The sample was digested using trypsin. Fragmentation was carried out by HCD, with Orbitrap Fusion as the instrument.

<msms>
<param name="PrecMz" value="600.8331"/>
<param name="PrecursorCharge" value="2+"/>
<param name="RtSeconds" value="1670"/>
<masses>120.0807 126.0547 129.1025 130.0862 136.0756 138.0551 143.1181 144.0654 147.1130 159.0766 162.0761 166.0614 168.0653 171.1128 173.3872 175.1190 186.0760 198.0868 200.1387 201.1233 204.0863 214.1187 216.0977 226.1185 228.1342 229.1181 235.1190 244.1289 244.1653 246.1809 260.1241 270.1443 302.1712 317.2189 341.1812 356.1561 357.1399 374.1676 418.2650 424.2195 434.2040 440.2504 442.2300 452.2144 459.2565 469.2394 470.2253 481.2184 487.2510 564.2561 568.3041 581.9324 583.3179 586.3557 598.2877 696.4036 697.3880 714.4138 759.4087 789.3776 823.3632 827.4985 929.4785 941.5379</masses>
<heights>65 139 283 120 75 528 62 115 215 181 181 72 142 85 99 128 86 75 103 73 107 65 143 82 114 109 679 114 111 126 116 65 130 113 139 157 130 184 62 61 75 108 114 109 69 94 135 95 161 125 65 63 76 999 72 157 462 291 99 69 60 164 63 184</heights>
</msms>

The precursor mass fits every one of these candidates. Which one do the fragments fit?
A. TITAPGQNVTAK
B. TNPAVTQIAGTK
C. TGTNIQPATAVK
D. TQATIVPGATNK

Option C: TGTNIQPATAVK. Ion types: b and y; matched: 2 for A, 2 for B, 12 for C and 1 for D.

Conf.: high
Ion assignments: y1-H2O at 129.1025 | y1-NH3 at 130.0862 | int. AV-CO at 143.1181 | y1 at 147.1130 | b2 at 159.0766 | int. AV at 171.1128 | int. TN-H2O at 198.0868 | int. NI-CO at 200.1387 | int. TN at 216.0977 | int. QP at 226.1185 | int. NI at 228.1342 | int. ATA at 244.1289 | y2 at 246.1809 | b3 at 260.1241 | int. PAT at 270.1443 | y3 at 317.2189 | int. PATA at 341.1812 | b4-H2O at 356.1561 | b4-NH3 at 357.1399 | b4 at 374.1676 | y4 at 418.2650 | int. PATAV at 440.2504 | a5 at 459.2565 | b5-H2O at 469.2394 | b5-NH3 at 470.2253 | b5 at 487.2510 | y6 at 586.3557 | b6-NH3 at 598.2877 | y7-H2O at 696.4036 | y7-NH3 at 697.3880 | y7 at 714.4138 | y8 at 827.4985 | y9 at 941.5379